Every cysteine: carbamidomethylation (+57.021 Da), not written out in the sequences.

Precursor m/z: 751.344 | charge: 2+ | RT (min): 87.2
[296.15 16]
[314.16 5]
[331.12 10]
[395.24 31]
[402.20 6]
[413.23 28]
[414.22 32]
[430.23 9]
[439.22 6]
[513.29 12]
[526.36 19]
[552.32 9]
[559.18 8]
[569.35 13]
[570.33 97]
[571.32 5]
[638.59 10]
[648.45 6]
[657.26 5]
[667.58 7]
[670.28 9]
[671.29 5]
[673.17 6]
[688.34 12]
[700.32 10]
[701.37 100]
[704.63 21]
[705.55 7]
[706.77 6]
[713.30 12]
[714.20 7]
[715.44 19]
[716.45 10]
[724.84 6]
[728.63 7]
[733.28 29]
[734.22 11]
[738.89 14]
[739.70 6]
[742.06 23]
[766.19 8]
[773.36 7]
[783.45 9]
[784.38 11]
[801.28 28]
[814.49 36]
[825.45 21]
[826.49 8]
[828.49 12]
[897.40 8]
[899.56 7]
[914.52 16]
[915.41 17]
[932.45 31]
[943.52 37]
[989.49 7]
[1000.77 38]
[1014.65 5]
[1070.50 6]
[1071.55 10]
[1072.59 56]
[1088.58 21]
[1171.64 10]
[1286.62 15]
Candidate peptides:
  TNDVEEIMGVNDR(+10.01) [0.99]
Modifications: a heavy SILAC label on R13
Chemical formula: C53[13C]6H98N14[15N]4O25S
Matched intensity: 61%
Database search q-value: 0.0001
Precursor neutral mass: 1500.673 Da
Assigned peaks:
mz,ion
314.16,b3-NH3
331.12,b3
402.20,a4
413.23,b4-NH3
414.22,y3
430.23,b4
513.29,y4
552.32,y5-H2O
559.18,b5
570.33,y5
571.32,y5 isotope
670.28,b6-H2O
688.34,b6
701.37,y6
773.36,a7
783.45,b7-H2O
784.38,b7-NH3
801.28,b7
814.49,y7
914.52,b8-H2O
915.41,b8-NH3
932.45,b8
943.52,y8
989.49,b9
1070.50,b10-H2O
1071.55,b10-NH3
1072.59,y9
1088.58,b10
1171.64,y10
1286.62,y11

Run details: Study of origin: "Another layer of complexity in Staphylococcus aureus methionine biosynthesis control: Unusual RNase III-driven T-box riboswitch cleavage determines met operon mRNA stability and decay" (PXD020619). Source species: Staphylococcus aureus subsp. aureus str. Newman. Protein cleavage by trypsin. Fragmentation by CID. Fragment masses are of low resolution, good to about 0.5 m/z.